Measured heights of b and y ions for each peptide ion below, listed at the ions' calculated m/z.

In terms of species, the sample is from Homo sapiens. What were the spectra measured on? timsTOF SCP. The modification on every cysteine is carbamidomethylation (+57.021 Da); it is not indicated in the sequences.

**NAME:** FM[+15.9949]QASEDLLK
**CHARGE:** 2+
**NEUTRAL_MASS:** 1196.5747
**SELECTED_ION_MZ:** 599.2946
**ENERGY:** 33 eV
mz;Abundance;label
295.111;48;b2
373.281;48;y3
423.170;40;b3
488.308;65;y4
494.207;40;b4
581.239;5;b5
617.350;28;y5
704.383;67;y6
775.420;50;y7
825.308;16;b7
903.478;100;y8
1050.514;49;y9
1051.476;35;b9
END

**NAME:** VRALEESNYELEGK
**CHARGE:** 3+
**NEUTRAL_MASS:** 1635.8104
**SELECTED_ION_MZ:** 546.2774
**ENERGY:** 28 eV
mz;Abundance;label
204.134;6;y2
220.653;7;b4++
256.177;5;b2
285.174;8;b5++
288.155;6;y5++
327.214;11;b3
333.177;21;y3
349.695;7;b6++
369.687;11;y6++
393.211;19;b7++
426.709;10;y7++
440.298;41;b4
446.261;58;y4
450.233;4;b8++
470.225;5;y8++
531.764;11;b9++
534.746;5;y9++
569.341;100;b5
575.304;89;y5
596.286;6;b10++
599.267;4;y10++
652.828;3;b11++
691.328;4;y12++
698.383;39;b6
738.367;77;y6
745.860;1;b13++
769.378;5;y13++
785.415;31;b7
852.410;21;y7
899.458;26;b8
939.442;9;y8
1062.521;12;b9
1068.484;9;y9
1191.564;1;b10
1304.648;3;b11
END

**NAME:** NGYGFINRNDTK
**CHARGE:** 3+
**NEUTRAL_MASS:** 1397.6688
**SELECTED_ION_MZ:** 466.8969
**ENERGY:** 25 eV
mz;Abundance;label
248.160;24;y2
335.135;23;b3
363.187;16;y3
374.191;25;y6++
430.733;22;y7++
477.230;9;y4
504.267;38;y8++
532.778;100;y9++
614.309;29;y10++
633.331;12;y5
642.820;38;y11++
747.374;11;y6
860.458;16;y7
END

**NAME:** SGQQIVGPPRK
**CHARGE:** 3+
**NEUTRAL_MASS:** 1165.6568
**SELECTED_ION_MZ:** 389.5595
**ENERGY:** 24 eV
mz;Abundance;label
273.119;64;b3
277.674;100;y5++
383.750;69;y7++
401.178;95;b4
447.780;43;y8++
554.341;57;y5
653.409;42;y6
766.493;41;y7
END

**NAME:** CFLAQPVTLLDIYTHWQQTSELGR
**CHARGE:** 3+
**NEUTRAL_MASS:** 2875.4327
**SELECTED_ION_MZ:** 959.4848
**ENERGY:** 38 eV
mz;Abundance;label
421.190;73;b3
492.228;90;b4
620.286;83;b5
621.305;38;y10++
918.464;100;y8
1129.084;67;y19++
END

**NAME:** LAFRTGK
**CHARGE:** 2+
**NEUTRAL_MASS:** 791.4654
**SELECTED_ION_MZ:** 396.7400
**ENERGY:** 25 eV
mz;Abundance;label
305.182;20;y3
461.283;24;y4
488.298;33;b4
589.346;29;b5
608.352;100;y5
646.367;22;b6
679.389;81;y6
END

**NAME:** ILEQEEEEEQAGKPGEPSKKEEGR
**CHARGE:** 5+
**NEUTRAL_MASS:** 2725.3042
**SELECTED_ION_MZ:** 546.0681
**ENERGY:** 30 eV
mz;Abundance;label
356.218;74;b3
361.183;70;y3
373.711;69;y6++
465.754;100;y8++
484.277;55;b4
490.226;59;y4
607.312;85;y11++
613.319;55;b5
618.321;83;y5
699.870;78;y13++
742.362;56;b6
746.416;48;y6
757.354;67;b13++
833.448;57;y7
930.500;61;y8
1000.447;71;b8
END

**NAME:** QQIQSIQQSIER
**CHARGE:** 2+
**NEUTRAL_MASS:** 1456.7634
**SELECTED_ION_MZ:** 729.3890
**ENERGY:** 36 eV
mz;Abundance;label
257.124;26;b2
304.162;35;y2
370.208;62;b3
417.246;25;y3
498.267;31;b4
504.278;89;y4
585.299;14;b5
632.336;50;y5
698.383;12;b6
760.395;82;y6
826.442;14;b7
873.479;58;y7
954.500;9;b8
960.511;100;y8
1041.532;19;b9
1088.569;33;y9
1154.616;6;b10
1201.654;32;y10
END

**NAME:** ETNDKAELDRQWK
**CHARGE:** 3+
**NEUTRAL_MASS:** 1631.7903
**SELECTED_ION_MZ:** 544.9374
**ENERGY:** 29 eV
mz;Abundance;label
309.180;86;y4++
423.235;100;y6++
461.251;89;y3
523.275;89;y8++
587.322;93;y9++
588.262;62;b5
617.352;29;y4
644.836;85;y10++
659.299;21;b6
701.857;91;y11++
732.379;44;y5
752.381;49;y12++
788.342;46;b7
845.463;50;y6
974.505;62;y7
1045.542;65;y8
END

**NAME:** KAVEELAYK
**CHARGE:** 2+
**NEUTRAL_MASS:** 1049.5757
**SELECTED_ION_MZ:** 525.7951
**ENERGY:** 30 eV
mz;Abundance;label
381.213;100;y3
623.340;61;y5
752.383;93;y6
851.451;27;y7
922.488;29;y8
END

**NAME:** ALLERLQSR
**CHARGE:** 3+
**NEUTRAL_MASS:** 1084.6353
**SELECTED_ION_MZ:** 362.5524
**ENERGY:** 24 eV
mz;Abundance;label
262.151;26;y2
330.201;24;y5++
390.210;28;y3
394.722;40;y6++
451.264;100;y7++
503.294;22;y4
507.806;43;y8++
583.356;26;b5
659.395;11;y5
END

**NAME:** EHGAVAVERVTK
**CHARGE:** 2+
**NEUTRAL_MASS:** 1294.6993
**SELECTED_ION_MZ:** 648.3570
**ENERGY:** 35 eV
mz;Abundance;label
267.109;48;b2
324.130;50;b3
395.167;26;b4
494.236;36;b5
503.330;33;y4
565.273;58;b6
632.373;37;y5
731.441;55;y6
802.478;100;y7
901.547;38;y8
972.584;38;y9
1029.605;69;y10
1048.553;27;b10
END